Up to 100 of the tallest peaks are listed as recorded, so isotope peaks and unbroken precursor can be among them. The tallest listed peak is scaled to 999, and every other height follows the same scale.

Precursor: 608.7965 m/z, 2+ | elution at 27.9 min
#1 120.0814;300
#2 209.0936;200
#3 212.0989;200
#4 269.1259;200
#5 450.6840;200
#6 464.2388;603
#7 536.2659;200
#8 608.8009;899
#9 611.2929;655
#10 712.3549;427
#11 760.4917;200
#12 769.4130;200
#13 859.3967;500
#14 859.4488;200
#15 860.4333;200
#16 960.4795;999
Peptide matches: {"AGQTFTFTTDK": 0.90}
Precursor error: +1.1 ppm
Intensity explained: 48%
Cleavages seen: 4 of 10
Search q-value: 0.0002
Source protein: Pyruvate kinase I (pykF, P0AD62)
Protein's organism: Escherichia coli
Neutral mass: 1215.578 Da
Stretches of unproven order: A1-Q3, T4-F5, T8-K11
Assignments: 120.0814 is F immonium | 464.2388 is y4+ | 611.2929 is y5+ | 712.3549 is y6+ | 960.4795 is y8+

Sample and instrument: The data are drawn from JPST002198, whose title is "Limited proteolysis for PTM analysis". Proteolysis was carried out with trypsin. Acquired on TripleTOF 5600.